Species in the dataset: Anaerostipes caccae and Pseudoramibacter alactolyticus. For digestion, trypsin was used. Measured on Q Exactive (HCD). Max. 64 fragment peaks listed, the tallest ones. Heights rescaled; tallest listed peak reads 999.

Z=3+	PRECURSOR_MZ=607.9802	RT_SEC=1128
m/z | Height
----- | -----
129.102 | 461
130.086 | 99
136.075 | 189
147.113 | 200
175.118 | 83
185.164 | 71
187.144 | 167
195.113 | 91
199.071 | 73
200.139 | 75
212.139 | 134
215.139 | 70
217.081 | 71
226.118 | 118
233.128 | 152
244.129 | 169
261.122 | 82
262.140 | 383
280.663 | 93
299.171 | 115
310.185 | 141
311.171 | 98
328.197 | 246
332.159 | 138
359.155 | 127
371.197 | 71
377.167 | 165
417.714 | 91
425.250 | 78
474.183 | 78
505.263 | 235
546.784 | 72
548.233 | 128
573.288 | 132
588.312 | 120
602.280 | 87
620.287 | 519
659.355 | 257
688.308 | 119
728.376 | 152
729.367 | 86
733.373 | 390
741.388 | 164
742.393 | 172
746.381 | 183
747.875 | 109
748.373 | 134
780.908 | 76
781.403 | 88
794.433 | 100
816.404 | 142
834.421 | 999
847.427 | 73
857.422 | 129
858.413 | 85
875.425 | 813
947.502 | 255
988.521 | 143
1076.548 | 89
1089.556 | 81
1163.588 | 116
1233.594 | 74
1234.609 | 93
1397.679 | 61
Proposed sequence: KAQPYASEITIDKDDK - confident
Mods: none; Chemical formula: C79H128N20O29; Theoretical neutral mass: 1820.9156 Da; Intensity explained: 86%; Bond coverage: 15 of 15; Protein match: Phosphocarrier, HPr family (HMP0721_0030, E6MDE8); Position in protein: 25-40; Organism: Pseudoramibacter alactolyticus; Precursor neutral mass: 1820.919 Da; Residues whose order the peaks leave open: none
Fragment ions:
- y1, 147.113
- y2, 262.140
- y3, 377.167
- y4, 505.263
- y5, 620.287
- y6, 733.373
- y7, 834.421
- y7 2+, 417.714
- y8, 947.502
- y9, 1076.548
- y10, 1163.588
- y11, 1234.609
- y12, 1397.679
- y13 2+, 747.875
- y15 2+, 847.427
- b2, 200.139
- b3, 328.197
- b4, 425.250
- b5, 588.312
- b6, 659.355
- b7, 746.381
- b8, 875.425
- b9, 988.521
- b10, 1089.556
- b14 2+, 780.908
- y1-H2O, 129.102
- y1-NH3, 130.086
- y2-H2O, 244.129
- y3-H2O, 359.155
- y5-H2O, 602.280
- y7-H2O, 816.404
- y10-H2O 2+, 573.288
- b3-H2O, 310.185
- b3-NH3, 311.171
- b7-H2O, 728.376
- b7-NH3, 729.367
- b8-H2O, 857.422
- internal IT-CO, 187.144
- internal SE-H2O, 199.071
- internal IT, 215.139
- internal SE, 217.081
- internal QP, 226.118
- internal PY-CO, 233.128
- internal PY, 261.122
- internal PYA, 332.159
- internal DKDD, 474.183
- internal PYASE, 548.233
- imm Y, 136.075
- y13 2+ iso1, 748.373
- b14 2+ iso1, 781.403